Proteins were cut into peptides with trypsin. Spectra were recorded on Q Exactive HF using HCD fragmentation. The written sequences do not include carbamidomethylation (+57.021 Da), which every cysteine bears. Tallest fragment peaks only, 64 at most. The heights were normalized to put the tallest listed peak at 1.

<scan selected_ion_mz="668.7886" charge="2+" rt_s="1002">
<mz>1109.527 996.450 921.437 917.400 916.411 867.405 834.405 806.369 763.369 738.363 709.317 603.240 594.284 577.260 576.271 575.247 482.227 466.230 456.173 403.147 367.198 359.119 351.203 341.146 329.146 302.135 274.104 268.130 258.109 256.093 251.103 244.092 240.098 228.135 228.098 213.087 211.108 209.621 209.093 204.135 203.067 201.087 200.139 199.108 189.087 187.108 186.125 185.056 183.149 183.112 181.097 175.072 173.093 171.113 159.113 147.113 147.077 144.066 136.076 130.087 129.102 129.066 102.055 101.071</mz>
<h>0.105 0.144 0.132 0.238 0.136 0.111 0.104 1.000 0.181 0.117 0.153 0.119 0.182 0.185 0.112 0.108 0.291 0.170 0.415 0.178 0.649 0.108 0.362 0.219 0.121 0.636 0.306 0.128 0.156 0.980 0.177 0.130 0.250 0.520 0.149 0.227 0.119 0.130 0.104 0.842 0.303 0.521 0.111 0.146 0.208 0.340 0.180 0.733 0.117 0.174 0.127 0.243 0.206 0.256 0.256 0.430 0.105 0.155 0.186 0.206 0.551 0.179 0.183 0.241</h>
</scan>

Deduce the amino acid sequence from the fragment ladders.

Taking the precursor at m/z 668.7886 with its charge of 2+, we get a neutral mass of 1335.563 Da.

The y ions, taken from the C-terminus, build up from water plus a proton (19.018):
y1 147.113: +128.095 = K
y2 204.135: +57.022 = G
y3 351.203: +147.068 = F
y4 466.230: +115.027 = D
y5 594.284: +128.054 = Q
y6 709.317: +115.033 = D
y7 806.369: +97.052 = P
The whole peptide (MH+) lies 530.20 above the last y ion, matching an unread stretch

b series, read from the N-terminus, starting from a proton (1.007):
b2 203.067: +202.060 = possibly A + M, or D + S
b3 274.104: +71.037 = A
b4 403.147: +129.043 = E

Across the two ladders, b 403.147 to the complement of y 806.369: 128.06 = Q

Putting the steps together: (202.060 Da)AEQPDQDFGK. This is not a full sequence.

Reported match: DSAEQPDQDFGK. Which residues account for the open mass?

Gap 202.060 -> DS (202.059)
The peptide's calculated mass is 1335.558 Da.

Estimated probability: 99%
Peak annotations: 806.369 y7, 256.093 b3-H2O, 204.135 y2, 185.056 b2-H2O, 129.102 y1-H2O, 201.087 int. AE, 147.113 y1, 456.173 int. PDQD, 351.203 y3, 187.108 y2-NH3, 274.104 b3, 203.067 b2, 240.098 int. EQ-H2O, 175.072 a2, 101.071 imm Q, 917.400 y8-NH3, 213.087 int. PD, 341.146 int. QPD, 173.093 int. AE-CO, 130.087 y1-NH3, 577.260 y5-NH3, 102.055 imm E, 594.284 y5, 186.125 y2-H2O, 403.147 b4, 466.230 y4, 258.109 int. EQ, 709.317 y6, 916.411 y8-H2O, 244.092 int. DQ, 329.146 int. AEQ, 603.240 int. PDQDF, 359.119 int. DQD